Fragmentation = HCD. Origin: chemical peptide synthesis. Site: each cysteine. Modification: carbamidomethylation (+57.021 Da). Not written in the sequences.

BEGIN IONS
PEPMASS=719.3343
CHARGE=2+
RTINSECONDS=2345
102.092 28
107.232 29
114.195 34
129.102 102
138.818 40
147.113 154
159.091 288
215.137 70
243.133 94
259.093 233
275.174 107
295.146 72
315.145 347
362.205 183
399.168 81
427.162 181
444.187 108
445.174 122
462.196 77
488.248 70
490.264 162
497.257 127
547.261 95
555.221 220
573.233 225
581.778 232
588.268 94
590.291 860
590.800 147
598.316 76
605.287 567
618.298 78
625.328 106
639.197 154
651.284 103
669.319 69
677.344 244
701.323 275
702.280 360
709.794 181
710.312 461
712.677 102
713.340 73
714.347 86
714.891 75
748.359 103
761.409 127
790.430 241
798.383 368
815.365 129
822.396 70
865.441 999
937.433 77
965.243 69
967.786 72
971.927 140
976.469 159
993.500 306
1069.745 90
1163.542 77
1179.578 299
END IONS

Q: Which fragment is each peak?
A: 129.102: y1-H2O | 147.113: y1 | 159.091: imm(W) | 259.093: b2 | 275.174: y2 | 315.145: int(WQ) | 362.205: y3 | 427.162: b3-H2O | 444.187: int(EWQ) | 445.174: b3 | 488.248: y8-H2O²⁺ | 490.264: y4 | 497.257: y8²⁺ | 555.221: b4-H2O | 573.233: b4 | 581.778: y9-NH3²⁺ | 588.268: y5-NH3 | 590.291: y9²⁺ | 605.287: y5 | 702.280: b5-H2O | 815.365: b6-H2O | 865.441: y7 | 976.469: y8-NH3 | 993.500: y8 | 1179.578: y9

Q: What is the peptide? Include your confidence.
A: EEWQFLDQSQK (99%)

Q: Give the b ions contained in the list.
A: b2, b3 and b4.

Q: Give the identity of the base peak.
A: For m/z 865.441, the assignment is y7: the last 7 residues (FLDQSQK), charge 1+.

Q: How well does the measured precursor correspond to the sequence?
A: From the calculated m/z, 719.3359, an error of -2.2 ppm follows.

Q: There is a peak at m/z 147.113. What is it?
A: Peak at m/z 147.113, assigned y1: the last residue (K), charge 1+.